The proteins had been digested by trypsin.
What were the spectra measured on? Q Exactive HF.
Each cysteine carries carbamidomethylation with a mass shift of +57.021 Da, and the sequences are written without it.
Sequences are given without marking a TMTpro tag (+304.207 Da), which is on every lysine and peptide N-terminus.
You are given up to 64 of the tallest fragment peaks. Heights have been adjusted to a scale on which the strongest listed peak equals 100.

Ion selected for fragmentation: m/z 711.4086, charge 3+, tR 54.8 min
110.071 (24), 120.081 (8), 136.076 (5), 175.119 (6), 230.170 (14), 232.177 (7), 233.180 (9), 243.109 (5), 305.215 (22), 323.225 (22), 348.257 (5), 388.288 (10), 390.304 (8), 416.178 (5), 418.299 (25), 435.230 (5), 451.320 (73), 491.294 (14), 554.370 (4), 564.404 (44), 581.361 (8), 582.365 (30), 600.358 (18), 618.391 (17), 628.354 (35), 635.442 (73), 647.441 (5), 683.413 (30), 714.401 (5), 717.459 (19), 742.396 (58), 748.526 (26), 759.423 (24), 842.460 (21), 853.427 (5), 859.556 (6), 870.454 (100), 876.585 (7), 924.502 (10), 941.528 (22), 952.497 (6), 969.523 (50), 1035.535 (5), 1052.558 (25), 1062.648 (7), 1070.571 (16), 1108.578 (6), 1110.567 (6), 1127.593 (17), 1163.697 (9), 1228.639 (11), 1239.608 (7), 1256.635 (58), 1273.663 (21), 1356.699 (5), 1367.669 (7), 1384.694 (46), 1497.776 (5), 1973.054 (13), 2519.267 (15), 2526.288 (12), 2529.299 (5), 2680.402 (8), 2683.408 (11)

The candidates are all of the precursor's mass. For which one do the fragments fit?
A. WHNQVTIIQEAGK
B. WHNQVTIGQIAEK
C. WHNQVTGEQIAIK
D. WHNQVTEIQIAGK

C. Tally of matched b and y ions: 9 for A, 9 for B, 17 for C and 9 for D.

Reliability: 0.99
Fragment ions:
110.071,H immonium
243.109,int. NQ
305.215,whole tag
416.178,int. TGEQ
451.320,y1
491.294,b1
564.404,y2
600.358,a2
628.354,b2
635.442,y3
714.401,a3
742.396,b3
748.526,y4
842.460,a4
853.427,b4-NH3
859.556,y5-NH3
870.454,b4
876.585,y5
941.528,a5
952.497,b5-NH3
969.523,b5
1052.558,b6-H2O
1062.648,y7
1070.571,b6
1110.567,b7-NH3
1127.593,b7
1163.697,y8
1228.639,a8
1239.608,b8-NH3
1256.635,b8
1356.699,a9
1367.669,b9-NH3
1384.694,b9
1497.776,b10